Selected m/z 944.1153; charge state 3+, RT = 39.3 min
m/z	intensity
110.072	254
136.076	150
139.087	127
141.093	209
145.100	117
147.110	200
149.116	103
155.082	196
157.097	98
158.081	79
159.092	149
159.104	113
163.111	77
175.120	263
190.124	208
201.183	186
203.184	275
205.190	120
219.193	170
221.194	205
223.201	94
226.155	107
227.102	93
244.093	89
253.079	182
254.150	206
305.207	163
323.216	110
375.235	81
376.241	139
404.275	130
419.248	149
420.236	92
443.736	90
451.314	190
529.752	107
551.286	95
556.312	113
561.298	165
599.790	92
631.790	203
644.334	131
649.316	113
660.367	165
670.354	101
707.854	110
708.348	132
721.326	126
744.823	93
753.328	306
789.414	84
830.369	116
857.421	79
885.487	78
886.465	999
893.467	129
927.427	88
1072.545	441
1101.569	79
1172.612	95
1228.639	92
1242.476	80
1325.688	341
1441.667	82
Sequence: (+304.21)-NHNTM(+15.99)GTADQDPGVWPEVGEISR
Conf.: 99%
Modifications: an iTRAQ 8-plex tag on the N-terminus and oxidation on M5; Molecular formula: C112[13C]7H184N35[15N]O42S; Precursor mass error: -1.9 ppm; Share of listed intensity explained: 51%; Protein match: Alpha glucosidase (C7M84_017722, A0A423SJF6); Position in protein: 649-671; Taxon: Penaeus vannamei; Observed mass: 2829.324 Da
Explained peaks: {"110.072": "immonium H", "155.082": "internal PG", "157.097": "internal GV", "159.092": "immonium W", "175.120": "y1", "227.102": "internal PE", "244.093": "internal DQ", "254.150": "internal PGV", "375.235": "y3", "419.248": "b1", "443.736": "y8++", "529.752": "b7-H2O++", "556.312": "b2", "561.298": "y5", "631.790": "b9++", "660.367": "y6", "670.354": "b3", "744.823": "b11-NH3++", "753.328": "b11++", "789.414": "y7", "830.369": "b13++", "886.465": "y8", "1072.545": "y9", "1228.639": "y11", "1325.688": "y12", "1441.667": "b11-CH4SO"}

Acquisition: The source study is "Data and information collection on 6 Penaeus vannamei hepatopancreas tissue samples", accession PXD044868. Biological source: Penaeus vannamei. Sample conditions: material: hepatopancreas; treatment: white spot syndrome virus infection; time: 12 h post infection. Proteins were digested with trypsin. Instrument for these spectra: Q Exactive HF.